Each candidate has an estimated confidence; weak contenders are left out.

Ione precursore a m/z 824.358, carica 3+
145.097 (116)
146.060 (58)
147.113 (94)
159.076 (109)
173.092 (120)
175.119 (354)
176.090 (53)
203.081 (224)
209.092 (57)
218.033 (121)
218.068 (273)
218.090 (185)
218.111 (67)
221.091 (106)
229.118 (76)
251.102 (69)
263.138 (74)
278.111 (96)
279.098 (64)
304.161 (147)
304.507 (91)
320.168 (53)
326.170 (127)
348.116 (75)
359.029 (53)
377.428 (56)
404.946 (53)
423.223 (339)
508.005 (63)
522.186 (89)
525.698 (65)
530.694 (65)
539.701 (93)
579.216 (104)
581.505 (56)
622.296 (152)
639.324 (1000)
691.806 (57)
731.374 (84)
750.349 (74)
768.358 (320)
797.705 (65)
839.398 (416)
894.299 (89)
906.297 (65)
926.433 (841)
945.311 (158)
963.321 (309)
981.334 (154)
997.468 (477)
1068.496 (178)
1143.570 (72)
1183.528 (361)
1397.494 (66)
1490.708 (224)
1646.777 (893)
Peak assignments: y1 +R (175.119), y5 (639.324), y5²⁺ (320.168), y6 +E (768.358), y7 +A (839.398), y8 +S (926.433), y9 +A (997.468), y10 +A (1068.496), y11 +D (1183.528), y14 +PPI (1490.708), b2 +TA (173.092), b8 (894.299), b9 +S (981.334), b10²⁺ +P (539.701), y5-NH3 (622.296), y6-H2O (750.349), y16-H2O (1646.777), b9-H2O (963.321), b10-H2O²⁺ (530.694), b11-H2O²⁺ (579.216), a2 (145.097), int AS (159.076), int YG (221.091), int ID (229.118), int PID (326.170), int PPID (423.223)
Best hit: TATC(cys)HSSSSPPIDAASAEPYGFR (80%) / something unlisted (20%)
Precursor neutral mass: 2470.052 Da

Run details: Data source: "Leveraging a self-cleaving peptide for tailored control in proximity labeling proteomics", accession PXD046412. The sample was taken from Homo sapiens. Sample conditions: material: cells; extract: streptavidin pull-down of biotinylated proteins. Cleaved with trypsin. Tandem mass spectra were obtained on Q Exactive HF. The software merged each recognised isotope cluster into one peak at charge 1.